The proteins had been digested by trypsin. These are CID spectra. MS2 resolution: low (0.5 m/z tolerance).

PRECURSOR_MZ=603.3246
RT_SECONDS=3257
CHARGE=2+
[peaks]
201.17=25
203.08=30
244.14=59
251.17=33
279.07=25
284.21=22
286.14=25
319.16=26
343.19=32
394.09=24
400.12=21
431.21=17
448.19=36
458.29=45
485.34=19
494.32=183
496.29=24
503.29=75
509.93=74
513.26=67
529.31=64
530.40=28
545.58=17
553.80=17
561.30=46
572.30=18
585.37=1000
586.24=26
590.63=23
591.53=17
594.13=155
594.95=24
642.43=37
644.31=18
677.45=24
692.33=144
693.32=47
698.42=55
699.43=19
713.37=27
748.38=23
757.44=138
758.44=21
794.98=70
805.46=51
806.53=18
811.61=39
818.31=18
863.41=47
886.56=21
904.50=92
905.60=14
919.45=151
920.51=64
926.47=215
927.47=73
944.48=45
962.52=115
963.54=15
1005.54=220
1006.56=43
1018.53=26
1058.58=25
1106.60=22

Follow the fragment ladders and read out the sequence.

The neutral mass is 1204.635 Da for the 2+ precursor at m/z 603.3246.

Reading the y ions from the C-terminus, with water plus a proton (19.018) as the start:
y2 244.14: +225.12 = a gap that may be K/Q + P (this step gives no order)
y3 343.19: +99.05 = V
y4 458.29: +115.10 = D
y5 529.31: +71.02 = A
y6 642.43: +113.12 = L/I
y7 757.44: +115.01 = D
y8 904.50: +147.06 = F
y9 1005.54: +101.04 = T
y10 1106.60: +101.06 = T
From the final y ion to the full peptide (MH+): 99.04 = V

The b-ion series, read from the N-terminus, with a start of 1.007 (one proton):
b2 201.17: +200.16 = a gap that may be A + E, or C + P, or L/I + S, or T + V (this step gives no order)
b(n) 677.45: +476.28 = unidentified residues
b(n) 748.38: +70.93 = A
b(n) 863.41: +115.03 = D
b(n) 962.52: +99.11 = V
From the final b ion to the whole peptide (MH+ minus water): 225.11 = a gap that may be K/Q + P (this step gives no order)

What the steps support is VTTFDLADV<225.12>; they leave the rest open. I and L are not distinguished.

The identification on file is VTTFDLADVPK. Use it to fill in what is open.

225.12 Da is PK, whose residues add up to 225.148.
The whole peptide comes to 1204.634 Da, against 1204.635 measured.

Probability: 99%
Ions assigned: 201.17 [b2]; 244.14 [y2]; 284.21 [b3-H2O]; 343.19 [y3]; 431.21 [b4-H2O]; 458.29 [y4]; 494.32 [y9-H2O(2+)]; 503.29 [y9(2+)]; 529.31 [y5]; 530.40 [y5 isotope]; 594.13 [precursor-H2O(2+)]; 642.43 [y6]; 677.45 [b6]; 748.38 [b7]; 757.44 [y7]; 758.44 [y7 isotope]; 863.41 [b8]; 886.56 [y8-H2O]; 904.50 [y8]; 905.60 [y8 isotope]; 944.48 [b9-H2O]; 962.52 [b9]; 963.54 [b9 isotope]; 1005.54 [y9]; 1006.56 [y9 isotope]; 1106.60 [y10]